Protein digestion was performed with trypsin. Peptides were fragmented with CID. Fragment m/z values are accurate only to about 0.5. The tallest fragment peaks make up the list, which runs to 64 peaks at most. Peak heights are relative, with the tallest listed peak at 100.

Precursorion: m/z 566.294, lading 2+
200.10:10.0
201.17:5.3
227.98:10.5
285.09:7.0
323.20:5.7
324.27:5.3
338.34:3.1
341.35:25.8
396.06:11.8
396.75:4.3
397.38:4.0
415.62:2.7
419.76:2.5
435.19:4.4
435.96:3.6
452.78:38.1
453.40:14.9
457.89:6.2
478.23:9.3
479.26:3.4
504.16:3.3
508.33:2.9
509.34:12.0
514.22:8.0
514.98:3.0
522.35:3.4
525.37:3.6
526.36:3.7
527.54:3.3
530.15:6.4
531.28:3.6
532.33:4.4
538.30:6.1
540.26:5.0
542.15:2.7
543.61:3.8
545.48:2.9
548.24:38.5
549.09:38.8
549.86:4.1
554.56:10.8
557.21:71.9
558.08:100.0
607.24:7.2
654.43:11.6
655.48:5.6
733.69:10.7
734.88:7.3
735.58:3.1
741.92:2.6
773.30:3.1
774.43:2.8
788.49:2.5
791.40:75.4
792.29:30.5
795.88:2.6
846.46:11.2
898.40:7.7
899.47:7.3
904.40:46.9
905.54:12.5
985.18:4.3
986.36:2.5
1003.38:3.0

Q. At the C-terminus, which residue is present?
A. Lysine, symbol K.

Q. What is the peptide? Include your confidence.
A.
1. NLIHEQYSK, probability 99%

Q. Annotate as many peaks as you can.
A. 558.08: precursor-NH3²⁺; 791.40: y6; 557.21: precursor-H2O²⁺; 904.40: y7; 452.78: y7²⁺; 792.29: y6 isotope; 341.35: b3; 905.54: y7 isotope; 509.34: y8²⁺; 396.06: y6²⁺; 654.43: y5; 227.98: b2; 200.10: a2; 478.23: b4; 898.40: b7; 607.24: b5; 323.20: b3-H2O; 655.48: y5 isotope; 525.37: y4; 479.26: b4 isotope; 773.30: y6-H2O

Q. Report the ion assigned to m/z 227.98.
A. The ion observed at m/z 227.98 is b2. It represents the first 2 residues (NL), charge 1+.